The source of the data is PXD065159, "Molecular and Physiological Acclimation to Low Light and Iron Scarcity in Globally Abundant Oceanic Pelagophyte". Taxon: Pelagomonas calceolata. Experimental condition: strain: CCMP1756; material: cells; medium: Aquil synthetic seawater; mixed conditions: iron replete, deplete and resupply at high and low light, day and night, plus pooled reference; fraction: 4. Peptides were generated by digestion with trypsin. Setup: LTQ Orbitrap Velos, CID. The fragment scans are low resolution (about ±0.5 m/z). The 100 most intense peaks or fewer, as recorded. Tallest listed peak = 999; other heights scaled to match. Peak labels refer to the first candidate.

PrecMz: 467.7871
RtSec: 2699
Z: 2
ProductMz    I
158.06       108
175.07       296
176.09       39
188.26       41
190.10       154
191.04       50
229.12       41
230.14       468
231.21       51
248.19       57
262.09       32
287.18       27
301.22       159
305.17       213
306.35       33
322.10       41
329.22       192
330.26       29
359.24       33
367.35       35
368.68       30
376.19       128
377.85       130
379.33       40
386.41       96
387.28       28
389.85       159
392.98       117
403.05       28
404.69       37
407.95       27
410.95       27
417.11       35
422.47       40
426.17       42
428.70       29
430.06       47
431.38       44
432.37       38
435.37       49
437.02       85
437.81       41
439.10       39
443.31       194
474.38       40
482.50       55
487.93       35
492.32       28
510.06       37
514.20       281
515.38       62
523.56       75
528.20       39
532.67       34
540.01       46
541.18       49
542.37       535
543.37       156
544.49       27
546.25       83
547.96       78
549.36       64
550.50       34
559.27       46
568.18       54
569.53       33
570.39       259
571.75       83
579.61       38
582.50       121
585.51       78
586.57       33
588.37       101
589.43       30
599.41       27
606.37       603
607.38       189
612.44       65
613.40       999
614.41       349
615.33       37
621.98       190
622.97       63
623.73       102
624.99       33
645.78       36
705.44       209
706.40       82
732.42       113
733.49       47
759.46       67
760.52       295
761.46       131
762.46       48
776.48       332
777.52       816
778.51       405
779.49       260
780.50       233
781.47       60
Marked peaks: y1 = 175.07; a1 = 301.22; y2-NH3 = 305.17; b1 = 329.22; y3-NH3 = 376.19; b2 = 386.41; b2 13C = 387.28; b3 = 443.31; y4 = 492.32; b4 = 542.37; b4 13C = 543.37; y5 = 549.36; y6 = 606.37; y6 13C = 607.38; b5 = 613.40; b5 13C = 614.41; b6 = 760.52; b6 13C = 761.46
Rank 1: (tmt)-VGGVAFR - 98%
Mods: a TMT 6/10/11-plex tag on the N-terminus; Calculated monoisotopic mass: 933.5599 Da; Explained intensity: 39%; Cleavages seen: 6 of 6; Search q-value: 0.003; Protein's organism: Pelagomonas calceolata; Measured neutral mass: 933.560 Da; Stretches of unproven order: none